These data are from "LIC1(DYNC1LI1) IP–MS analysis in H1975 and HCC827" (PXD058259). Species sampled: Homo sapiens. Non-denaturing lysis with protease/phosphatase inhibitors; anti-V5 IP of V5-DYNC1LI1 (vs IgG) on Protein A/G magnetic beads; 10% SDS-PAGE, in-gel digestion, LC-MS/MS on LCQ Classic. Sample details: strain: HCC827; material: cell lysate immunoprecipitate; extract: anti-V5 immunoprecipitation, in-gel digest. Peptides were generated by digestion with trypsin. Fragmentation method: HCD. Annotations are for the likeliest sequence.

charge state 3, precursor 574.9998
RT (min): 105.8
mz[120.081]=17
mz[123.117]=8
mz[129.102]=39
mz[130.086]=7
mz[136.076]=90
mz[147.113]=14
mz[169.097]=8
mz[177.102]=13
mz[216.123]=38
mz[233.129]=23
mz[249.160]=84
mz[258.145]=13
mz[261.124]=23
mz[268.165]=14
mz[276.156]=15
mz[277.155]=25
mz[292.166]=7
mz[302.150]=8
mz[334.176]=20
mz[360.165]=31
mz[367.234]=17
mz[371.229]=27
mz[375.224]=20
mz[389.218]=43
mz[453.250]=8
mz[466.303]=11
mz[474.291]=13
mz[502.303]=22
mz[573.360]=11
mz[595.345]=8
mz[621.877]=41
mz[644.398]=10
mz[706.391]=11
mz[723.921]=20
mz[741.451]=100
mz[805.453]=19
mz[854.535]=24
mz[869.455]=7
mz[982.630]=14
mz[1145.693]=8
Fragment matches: 147.113 y1 +K, 276.156 y2 +E, 375.224 y3 +V, 474.291 y4 +V, 573.360 y5 +V, 644.398 y6 +A, 741.451 y7 +P, 371.229 y7++, 854.535 y8 +I, 982.630 y9 +K, 1145.693 y10 +Y, 621.877 y11++ +P, 723.921 y13++ +GF, 805.453 y14++ +Y, 277.155 b2 +LY, 334.176 b3 +G, 869.455 b7, 129.102 y1-H2O, 130.086 y1-NH3, 258.145 y2-H2O, 249.160 a2, 169.097 int. PA, 233.129 int. PY-CO, 261.124 int. PY, 268.165 int. PAV, 292.166 int. YK, 302.150 int. GFP, 367.234 int. PAVV, 389.218 int. PYK, 466.303 int. PAVVV, 502.303 int. PYKI, 595.345 int. PAVVVE, 120.081 F immonium, 136.076 Y immonium
First choice: LYGFPYKIPAVVVEK, probability 99%
Modifications: none; Formula: C86H131N17O20; Calculated mass: 1721.9756 Da; Precursor error: +1.1 ppm; Intensity explained: 88%; Organism: Homo sapiens